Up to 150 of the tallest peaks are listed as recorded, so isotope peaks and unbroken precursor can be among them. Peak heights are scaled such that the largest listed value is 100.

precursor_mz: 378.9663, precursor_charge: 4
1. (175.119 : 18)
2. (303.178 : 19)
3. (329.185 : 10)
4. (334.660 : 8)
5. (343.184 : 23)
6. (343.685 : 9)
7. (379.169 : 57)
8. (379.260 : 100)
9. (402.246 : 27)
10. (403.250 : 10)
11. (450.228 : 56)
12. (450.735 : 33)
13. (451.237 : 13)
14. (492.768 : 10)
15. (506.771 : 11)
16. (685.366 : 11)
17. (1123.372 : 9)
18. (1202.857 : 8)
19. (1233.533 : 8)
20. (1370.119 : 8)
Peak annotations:
m/z 175.12: y1
m/z 303.18: y2
m/z 402.25: y3
m/z 685.37: b5
m/z 343.18: b5^2
m/z 450.23: b7^2
m/z 506.77: b8^2
m/z 343.69: b5^2 13C
m/z 403.25: y3 13C
Proposed peptide: FRFPHVDLVVQR - 99%
Modifications: none
Formula: C71H109N21O16
Calculated monoisotopic mass: 1511.8361 Da
Share of listed intensity explained: 41%
Backbone bonds with an ion: 6 of 11
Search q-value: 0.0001
From protein: Protein Niban 1 (Niban1, Q3UW53)
Residues the ladder does not order: F1-H5, V6-D7

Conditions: The sample was prepared from Mus musculus. The proteins were cleaved with trypsin. Instrument and fragmentation method: Orbitrap Exploris 480, HCD.